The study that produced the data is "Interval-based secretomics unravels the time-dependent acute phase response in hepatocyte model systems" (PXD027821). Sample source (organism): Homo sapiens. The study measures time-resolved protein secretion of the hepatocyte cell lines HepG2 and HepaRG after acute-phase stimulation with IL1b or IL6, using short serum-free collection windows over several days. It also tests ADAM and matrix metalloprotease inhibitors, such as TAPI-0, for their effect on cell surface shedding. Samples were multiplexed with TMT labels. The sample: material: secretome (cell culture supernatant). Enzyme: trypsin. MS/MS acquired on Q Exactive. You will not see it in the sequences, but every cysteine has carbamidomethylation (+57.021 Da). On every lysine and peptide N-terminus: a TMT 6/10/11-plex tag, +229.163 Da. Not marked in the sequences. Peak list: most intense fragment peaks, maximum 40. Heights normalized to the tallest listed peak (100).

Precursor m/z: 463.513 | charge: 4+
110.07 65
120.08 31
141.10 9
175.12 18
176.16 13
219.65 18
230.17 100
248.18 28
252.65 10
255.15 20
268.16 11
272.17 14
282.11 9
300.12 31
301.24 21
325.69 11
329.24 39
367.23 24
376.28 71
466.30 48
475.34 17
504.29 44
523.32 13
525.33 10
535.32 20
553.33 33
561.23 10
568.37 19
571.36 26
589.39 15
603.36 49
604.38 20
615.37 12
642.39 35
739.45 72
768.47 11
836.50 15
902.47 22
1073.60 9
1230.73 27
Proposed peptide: HHVPSDFNVNVK
Chance of being right: 99%
Formula: C78[13C]8H133N21[15N]2O22 | Share of listed intensity explained: 47% | Bonds covered: 7 of 11 | Organism: Homo sapiens | Residues the ladder does not order: P4-D6, F7-V9
Peak annotations:
110.07 65 immonium H
120.08 31 immonium F
141.10 9 unknown
175.12 18 unknown
176.16 13 unknown
219.65 18 unknown
230.17 100 tag ion
248.18 28 unknown
252.65 10 b2++
255.15 20 unknown
268.16 11 unknown
272.17 14 unknown
282.11 9 internal PSD-H2O
300.12 31 internal PSD
301.24 21 unknown
325.69 11 unknown
329.24 39 unknown
367.23 24 b1+
376.28 71 y1+
466.30 48 unknown
475.34 17 y2+
504.29 44 b2+
523.32 13 unknown
525.33 10 unknown
535.32 20 unknown
553.33 33 unknown
561.23 10 internal PSDFN
568.37 19 unknown
571.36 26 unknown
589.39 15 y3+
603.36 49 b3+
604.38 20 unknown
615.37 12 unknown
642.39 35 unknown
739.45 72 unknown
768.47 11 unknown
836.50 15 unknown
902.47 22 b6+
1073.60 9 unknown
1230.73 27 unknown